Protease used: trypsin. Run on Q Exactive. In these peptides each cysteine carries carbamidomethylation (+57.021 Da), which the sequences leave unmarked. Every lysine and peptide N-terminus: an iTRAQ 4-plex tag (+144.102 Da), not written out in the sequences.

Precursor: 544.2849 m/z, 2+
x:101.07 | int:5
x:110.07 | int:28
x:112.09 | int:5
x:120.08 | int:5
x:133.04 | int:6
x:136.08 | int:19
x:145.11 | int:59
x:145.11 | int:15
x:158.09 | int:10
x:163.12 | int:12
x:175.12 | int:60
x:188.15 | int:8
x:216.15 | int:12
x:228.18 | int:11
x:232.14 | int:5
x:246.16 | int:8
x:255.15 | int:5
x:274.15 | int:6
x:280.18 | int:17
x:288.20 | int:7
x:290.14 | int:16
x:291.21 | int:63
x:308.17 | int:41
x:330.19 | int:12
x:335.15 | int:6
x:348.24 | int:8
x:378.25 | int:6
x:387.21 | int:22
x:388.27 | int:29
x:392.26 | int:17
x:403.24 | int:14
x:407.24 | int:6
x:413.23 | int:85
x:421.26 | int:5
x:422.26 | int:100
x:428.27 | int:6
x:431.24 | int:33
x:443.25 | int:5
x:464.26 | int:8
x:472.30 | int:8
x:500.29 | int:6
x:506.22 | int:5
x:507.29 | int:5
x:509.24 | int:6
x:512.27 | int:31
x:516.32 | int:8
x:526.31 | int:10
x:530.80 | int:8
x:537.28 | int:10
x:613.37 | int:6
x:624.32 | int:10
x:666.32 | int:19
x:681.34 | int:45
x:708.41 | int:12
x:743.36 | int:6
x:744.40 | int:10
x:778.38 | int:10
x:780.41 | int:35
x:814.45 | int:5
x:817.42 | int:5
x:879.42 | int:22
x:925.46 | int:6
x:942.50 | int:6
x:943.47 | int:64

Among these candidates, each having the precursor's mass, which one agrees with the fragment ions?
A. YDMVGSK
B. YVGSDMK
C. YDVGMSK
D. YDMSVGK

B, that is, YVGSDMK. Per candidate, the matched b and y ions number 4 for A, 10 for B, 4 for C and 4 for D.

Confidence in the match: 90%
Peak labels: 422.26 [y2]; 291.21 [y1]; 145.11 [cleaved tag]; 681.34 [y5]; 308.17 [b1]; 780.41 [y6]; 666.32 [b5]; 136.08 [imm Y]; 280.18 [a1]; 537.28 [y3]; 624.32 [y4]; 464.26 [b3]; 407.24 [b2]